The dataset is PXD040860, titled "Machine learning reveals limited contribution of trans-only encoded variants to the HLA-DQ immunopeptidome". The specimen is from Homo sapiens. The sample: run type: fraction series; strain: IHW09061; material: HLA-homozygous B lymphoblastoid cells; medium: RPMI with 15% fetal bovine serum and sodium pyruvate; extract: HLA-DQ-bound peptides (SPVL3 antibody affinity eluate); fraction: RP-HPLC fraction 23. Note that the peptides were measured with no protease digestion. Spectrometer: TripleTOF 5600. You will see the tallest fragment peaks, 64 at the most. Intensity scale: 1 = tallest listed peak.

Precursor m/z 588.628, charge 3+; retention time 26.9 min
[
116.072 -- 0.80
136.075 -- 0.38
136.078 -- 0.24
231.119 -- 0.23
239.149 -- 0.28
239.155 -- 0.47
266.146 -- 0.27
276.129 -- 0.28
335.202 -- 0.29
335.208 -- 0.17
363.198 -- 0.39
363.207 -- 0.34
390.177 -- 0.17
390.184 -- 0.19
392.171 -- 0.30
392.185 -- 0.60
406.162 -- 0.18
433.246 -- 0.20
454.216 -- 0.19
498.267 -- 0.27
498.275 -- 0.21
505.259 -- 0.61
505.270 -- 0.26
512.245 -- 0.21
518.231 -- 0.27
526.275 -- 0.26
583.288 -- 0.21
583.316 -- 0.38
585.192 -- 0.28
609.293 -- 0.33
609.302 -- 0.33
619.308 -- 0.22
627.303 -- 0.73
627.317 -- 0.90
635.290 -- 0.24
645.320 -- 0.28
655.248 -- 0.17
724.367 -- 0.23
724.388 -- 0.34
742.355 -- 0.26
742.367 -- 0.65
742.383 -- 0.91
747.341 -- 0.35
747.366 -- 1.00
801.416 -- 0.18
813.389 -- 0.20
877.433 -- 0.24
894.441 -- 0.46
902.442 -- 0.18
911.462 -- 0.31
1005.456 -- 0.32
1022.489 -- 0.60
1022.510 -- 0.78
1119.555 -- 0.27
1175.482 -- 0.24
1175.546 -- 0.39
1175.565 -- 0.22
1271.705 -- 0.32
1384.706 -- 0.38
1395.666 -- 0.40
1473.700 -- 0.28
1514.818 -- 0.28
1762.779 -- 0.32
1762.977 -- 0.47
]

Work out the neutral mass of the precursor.
Evaluating 3 × (m/z − 1.00728) gives 1762.862 Da.

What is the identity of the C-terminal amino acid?
Proline (P).

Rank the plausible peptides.
YEVINQFQPPPAYTP
ID confidence: 99%

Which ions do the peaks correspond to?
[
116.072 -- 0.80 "y1"
136.075 -- 0.38 "immonium Y"
136.078 -- 0.24 "unassigned"
231.119 -- 0.23 "unassigned"
239.149 -- 0.28 "unassigned"
239.155 -- 0.47 "unassigned"
266.146 -- 0.27 "unassigned"
276.129 -- 0.28 "unassigned"
335.202 -- 0.29 "unassigned"
335.208 -- 0.17 "unassigned"
363.198 -- 0.39 "unassigned"
363.207 -- 0.34 "int. PPPA"
390.177 -- 0.17 "int. NQF"
390.184 -- 0.19 "unassigned"
392.171 -- 0.30 "unassigned"
392.185 -- 0.60 "b3"
406.162 -- 0.18 "unassigned"
433.246 -- 0.20 "unassigned"
454.216 -- 0.19 "unassigned"
498.267 -- 0.27 "unassigned"
498.275 -- 0.21 "unassigned"
505.259 -- 0.61 "unassigned"
505.270 -- 0.26 "b4"
512.245 -- 0.21 "unassigned"
518.231 -- 0.27 "unassigned"
526.275 -- 0.26 "unassigned"
583.288 -- 0.21 "unassigned"
583.316 -- 0.38 "unassigned"
585.192 -- 0.28 "unassigned"
609.293 -- 0.33 "unassigned"
609.302 -- 0.33 "unassigned"
619.308 -- 0.22 "b5"
627.303 -- 0.73 "unassigned"
627.317 -- 0.90 "y6-H2O"
635.290 -- 0.24 "unassigned"
645.320 -- 0.28 "y6"
655.248 -- 0.17 "unassigned"
724.367 -- 0.23 "y7-H2O"
724.388 -- 0.34 "unassigned"
742.355 -- 0.26 "unassigned"
742.367 -- 0.65 "unassigned"
742.383 -- 0.91 "y7"
747.341 -- 0.35 "unassigned"
747.366 -- 1.00 "b6"
801.416 -- 0.18 "unassigned"
813.389 -- 0.20 "unassigned"
877.433 -- 0.24 "unassigned"
894.441 -- 0.46 "b7"
902.442 -- 0.18 "unassigned"
911.462 -- 0.31 "unassigned"
1005.456 -- 0.32 "b8-NH3"
1022.489 -- 0.60 "b8"
1022.510 -- 0.78 "unassigned"
1119.555 -- 0.27 "b9"
1175.482 -- 0.24 "unassigned"
1175.546 -- 0.39 "unassigned"
1175.565 -- 0.22 "unassigned"
1271.705 -- 0.32 "unassigned"
1384.706 -- 0.38 "b12"
1395.666 -- 0.40 "unassigned"
1473.700 -- 0.28 "unassigned"
1514.818 -- 0.28 "unassigned"
1762.779 -- 0.32 "unassigned"
1762.977 -- 0.47 "unassigned"
]

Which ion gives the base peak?
mz=747.366; ion=b6; description=the first 6 residues (YEVINQ), charge 1+

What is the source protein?
Transmembrane protein 127 (TMEM127, O75204), residues 224 to 238.